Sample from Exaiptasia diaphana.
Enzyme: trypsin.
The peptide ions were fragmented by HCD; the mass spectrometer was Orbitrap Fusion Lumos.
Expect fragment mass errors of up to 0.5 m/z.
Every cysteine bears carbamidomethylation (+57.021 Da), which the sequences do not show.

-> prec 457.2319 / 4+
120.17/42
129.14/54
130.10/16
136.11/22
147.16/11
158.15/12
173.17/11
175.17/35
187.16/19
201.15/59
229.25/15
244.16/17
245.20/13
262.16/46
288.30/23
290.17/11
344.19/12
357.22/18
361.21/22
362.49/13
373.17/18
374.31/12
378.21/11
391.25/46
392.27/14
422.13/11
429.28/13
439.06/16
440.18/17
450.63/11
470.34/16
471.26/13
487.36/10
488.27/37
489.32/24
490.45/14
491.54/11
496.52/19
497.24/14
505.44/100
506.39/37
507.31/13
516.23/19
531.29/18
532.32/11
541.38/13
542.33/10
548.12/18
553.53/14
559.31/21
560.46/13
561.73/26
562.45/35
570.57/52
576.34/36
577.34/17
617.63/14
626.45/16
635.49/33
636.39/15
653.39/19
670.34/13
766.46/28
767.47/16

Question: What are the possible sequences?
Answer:
1) KFDDFLKDLQANESR | 99%

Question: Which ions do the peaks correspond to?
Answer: 175.17 -> y1, 262.16 -> y2, 576.34 -> y5, 653.39 -> b5, 766.46 -> b6, 158.15 -> y1-NH3, 244.16 -> y2-H2O, 559.31 -> y5-NH3, 391.25 -> y3 or b3, 488.27 -> b4-H2O or y4-NH3, 505.44 -> b8++ or y4, 120.17 -> Imm-F, 577.34 -> y5 M+1, 767.47 -> b6 M+1